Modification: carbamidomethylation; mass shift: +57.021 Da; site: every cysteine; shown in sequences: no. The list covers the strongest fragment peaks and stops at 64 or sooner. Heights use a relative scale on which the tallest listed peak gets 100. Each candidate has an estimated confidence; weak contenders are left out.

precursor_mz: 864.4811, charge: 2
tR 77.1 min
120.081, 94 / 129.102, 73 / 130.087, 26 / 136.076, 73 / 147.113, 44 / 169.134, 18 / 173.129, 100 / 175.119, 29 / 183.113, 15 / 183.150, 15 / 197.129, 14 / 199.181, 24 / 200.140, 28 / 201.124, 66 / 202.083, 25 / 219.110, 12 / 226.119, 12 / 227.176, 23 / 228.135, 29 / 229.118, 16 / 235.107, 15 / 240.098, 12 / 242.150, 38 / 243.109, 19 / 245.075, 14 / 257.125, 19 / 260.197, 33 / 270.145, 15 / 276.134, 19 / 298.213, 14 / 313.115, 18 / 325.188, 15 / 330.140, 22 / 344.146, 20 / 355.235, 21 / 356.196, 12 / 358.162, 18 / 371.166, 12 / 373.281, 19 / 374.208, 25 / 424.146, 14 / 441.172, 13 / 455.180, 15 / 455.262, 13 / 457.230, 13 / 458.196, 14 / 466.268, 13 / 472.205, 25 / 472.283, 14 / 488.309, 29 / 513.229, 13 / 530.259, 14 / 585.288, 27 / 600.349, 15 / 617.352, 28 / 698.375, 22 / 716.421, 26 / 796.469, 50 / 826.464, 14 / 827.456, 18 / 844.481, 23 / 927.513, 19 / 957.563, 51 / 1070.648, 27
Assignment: SLSNQQIIQVEDILK, probability 0.99
PTMs: none; Elemental formula: C75H130N20O26; Calculated monoisotopic mass: 1726.9465 Da; Precursor mass error: +0.7 ppm; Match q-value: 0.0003; Source protein: type II site-specific deoxyribonuclease (tdeIIIR, Q73P88)
Marked peaks: 173.129 -> a2, 129.102 -> y1-H2O, 201.124 -> b2, 957.563 -> y8, 147.113 -> y1, 260.197 -> y2, 488.309 -> y4, 617.352 -> y5, 1070.648 -> y9, 716.421 -> y6, 130.087 -> y1-NH3, 472.205 -> int QVED, 844.481 -> y7, 330.140 -> int SNQ, 355.235 -> int QII, 344.146 -> int VED, 373.281 -> y3, 358.162 -> int EDI, 827.456 -> y7-NH3, 270.145 -> b3-H2O, 183.113 -> b2-H2O, 530.259 -> b5, 826.464 -> y7-H2O, 457.230 -> int VEDI, 513.229 -> b5-NH3, 371.166 -> int NQQ

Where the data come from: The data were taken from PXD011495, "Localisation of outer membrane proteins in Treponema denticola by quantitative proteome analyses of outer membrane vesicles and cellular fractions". The analysed material came from Treponema denticola ATCC 35405. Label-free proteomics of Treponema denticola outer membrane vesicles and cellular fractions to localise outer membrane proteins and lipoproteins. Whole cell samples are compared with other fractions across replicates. The sample: strain: ATCC 35405. Proteolysis: trypsin. Fragmentation by HCD; spectra measured on Q Exactive.